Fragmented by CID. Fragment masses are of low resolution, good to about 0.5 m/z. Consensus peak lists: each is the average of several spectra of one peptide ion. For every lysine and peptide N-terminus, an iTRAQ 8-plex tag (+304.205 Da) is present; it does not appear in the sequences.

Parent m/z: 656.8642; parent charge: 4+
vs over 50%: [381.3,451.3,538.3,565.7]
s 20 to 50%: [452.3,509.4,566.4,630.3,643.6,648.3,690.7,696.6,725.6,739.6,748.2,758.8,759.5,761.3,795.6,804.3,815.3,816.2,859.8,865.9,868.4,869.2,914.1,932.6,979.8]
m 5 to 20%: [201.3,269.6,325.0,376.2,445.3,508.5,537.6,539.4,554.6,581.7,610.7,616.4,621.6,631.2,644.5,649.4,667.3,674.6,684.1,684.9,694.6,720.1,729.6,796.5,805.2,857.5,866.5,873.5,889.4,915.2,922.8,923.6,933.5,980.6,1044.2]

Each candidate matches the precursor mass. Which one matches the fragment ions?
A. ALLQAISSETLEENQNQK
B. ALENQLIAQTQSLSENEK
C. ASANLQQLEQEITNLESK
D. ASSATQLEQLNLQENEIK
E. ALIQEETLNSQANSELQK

Option C. Per candidate, the matched b and y ions number 2 for A, 3 for B, 13 for C, 3 for D and 3 for E.

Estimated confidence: 0.99
Peak assignments:
* 376.2 = b1
* 381.3 = b5 2+
* 445.3 = b2-H2O or b6 2+
* 451.3 = y1
* 452.3 = y1 M+1
* 509.4 = b7 2+
* 538.3 = y2
* 539.4 = y2 M+1
* 630.3 = b9 2+ or b4-H2O
* 648.3 = b4
* 649.4 = b4 M+1
* 667.3 = y3
* 694.6 = b10 2+
* 748.2 = y10 2+
* 758.8 = b11 2+
* 761.3 = b5
* 804.3 = y11 2+
* 865.9 = b13 2+
* 868.4 = y12 2+
* 889.4 = b6
* 914.1 = b14-H2O 2+
* 932.6 = y13 2+
* 979.8 = b15 2+
* 1044.2 = b16 2+